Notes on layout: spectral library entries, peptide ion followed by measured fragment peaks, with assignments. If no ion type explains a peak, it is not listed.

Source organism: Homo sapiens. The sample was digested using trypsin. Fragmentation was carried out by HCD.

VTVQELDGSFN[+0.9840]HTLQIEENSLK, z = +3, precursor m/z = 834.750
173.128: 77% <a2+> | 183.113: 40% <b2-H2O+> |
201.123: 76% <b2+> | 228.134: 46% <internal VQ> |
258.108: 17% <internal QE> | 282.181: 55% <b3-H2O+> |
357.178: 39% <internal VQE> | 461.272: 16% <y4+> |
590.323: 44% <y5+> | 656.355: 16% <y11++> |
787.396: 18% <y13++> | 832.439: 39% <y7+> |
859.426: 53% <y15++> | 907.934: 20% <y16-H2O++> |
916.935: 75% <y16++> | 943.480: 19% <y8-NH3+> |
960.505: 66% <y8+> | 964.473: 20% <y17-H2O++> |
973.479: 50% <y17++> | 1029.001: 18% <y18-H2O++> |
1029.482: 44% <y18-NH3++> | 1038.003: 58% <y18++> |
1073.584: 65% <y9+> | 1093.510: 96% <y19-NH3++> |
1102.047: 55% <y19++> | 1151.583: 41% <y20++> |
1174.634: 100% <y10+> | 1311.702: 21% <y11+> |
1426.721: 63% <y12+>
Estimated confidence: 99%

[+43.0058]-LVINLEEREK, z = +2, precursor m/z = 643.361
129.102: 81% <a1+> | 130.086: 17% <y1-NH3+> |
147.113: 22% <y1+> | 157.097: 80% <b1+> |
185.165: 20% <internal VI-CO> | 200.140: 5% <internal IN-CO> |
213.160: 14% <internal VI> | 228.134: 16% <internal IN> |
228.171: 6% <a2+> | 256.165: 100% <b2+> |
369.250: 15% <b3+> | 432.256: 12% <y3+> |
459.236: 11% <y7++> | 515.782: 32% <y8++> |
561.298: 21% <y4+> | 565.312: 14% <y9++> |
634.848: 11% <p-NH3++> | 690.342: 32% <y5+> |
786.398: 6% <y6-NH3+> | 803.425: 36% <y6+> |
900.446: 24% <y7-NH3+> | 917.469: 96% <y7+> |
1013.526: 11% <y8-NH3+> | 1030.555: 65% <y8+> |
1129.620: 5% <y9+>
Estimated confidence: 99%

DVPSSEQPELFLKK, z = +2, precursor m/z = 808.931
120.081: 5% <Imm-F> | 129.103: 17% <y1-H2O+> |
130.086: 4% <y1-NH3+> | 147.113: 8% <y1+> |
157.097: 6% <internal PS-CO> | 167.082: 2% <internal PS-H2O> |
185.092: 12% <internal PS> | 187.108: 28% <a2+> |
215.103: 7% <b2+> | 242.187: 3% <internal LK> |
254.114: 8% <internal PSS-H2O> | 272.124: 4% <internal PSS> |
275.208: 8% <y2+> | 345.141: 2% <internal SEQ> |
388.292: 4% <y3+> | 401.167: 8% <internal PSSE> |
529.226: 14% <internal PSSEQ> | 535.361: 6% <y4+> |
600.340: 2% <internal PELFL> | 609.841: 5% <y10++> |
648.445: 4% <y5+> | 653.357: 5% <y11++> |
692.878: 6% <y12-H2O++> | 693.375: 7% <y12-NH3++> |
701.883: 100% <y12++> | 728.438: 3% <internal PELFLK> |
751.417: 2% <y13++> | 874.540: 33% <y7+> |
984.594: 2% <y8-H2O+> | 985.574: 5% <y8-NH3+> |
1002.599: 5% <y8+> | 1131.642: 5% <y9+> |
1218.674: 9% <y10+> | 1305.706: 10% <y11+> |
1402.758: 12% <y12+>
Estimated confidence: 99%

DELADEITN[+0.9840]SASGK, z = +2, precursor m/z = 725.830
129.103: 6% <y1-H2O+> | 147.113: 7% <y1+> |
217.083: 33% <a2+> | 245.078: 100% <b2+> |
358.163: 48% <b3+> | 429.202: 9% <b4+> |
449.239: 15% <y5+> | 544.231: 12% <b5+> |
564.266: 39% <y6+> | 665.317: 55% <y7+> |
778.397: 31% <y8+> | 1022.459: 50% <y10+> |
1093.513: 44% <y11+>
Estimated confidence: 90%